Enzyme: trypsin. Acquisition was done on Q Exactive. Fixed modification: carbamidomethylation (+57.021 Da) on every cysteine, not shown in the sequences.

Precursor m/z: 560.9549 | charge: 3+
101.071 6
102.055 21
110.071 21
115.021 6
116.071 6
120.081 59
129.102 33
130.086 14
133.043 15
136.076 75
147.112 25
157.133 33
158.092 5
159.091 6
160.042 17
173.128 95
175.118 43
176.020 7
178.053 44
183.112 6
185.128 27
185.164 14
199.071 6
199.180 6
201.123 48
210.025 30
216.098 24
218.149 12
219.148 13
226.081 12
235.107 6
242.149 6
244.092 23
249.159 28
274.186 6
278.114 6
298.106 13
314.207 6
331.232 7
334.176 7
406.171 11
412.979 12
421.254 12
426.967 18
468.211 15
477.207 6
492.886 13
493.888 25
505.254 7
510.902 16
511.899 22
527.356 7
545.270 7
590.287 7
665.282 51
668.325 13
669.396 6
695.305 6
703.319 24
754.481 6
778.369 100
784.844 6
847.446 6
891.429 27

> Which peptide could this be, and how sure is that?
SIIAGYNAILCCAVR - 99%

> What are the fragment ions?
175.118 y1 +R, 274.186 y2 +V, 505.254 y4 +CA, 665.282 y5 +C, 778.369 y6 +L, 201.123 b2 +SI, 314.207 b3 +I, 158.092 y1-NH3, 183.112 b2-H2O, 173.128 a2, 242.149 internal IAG, 406.171 internal AGYN, 133.043 C(cam) immonium, 136.076 Y immonium

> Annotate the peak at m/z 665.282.
The peak at m/z 665.282 is the ion y5, which here means the last 5 residues (CCAVR), charge 1+.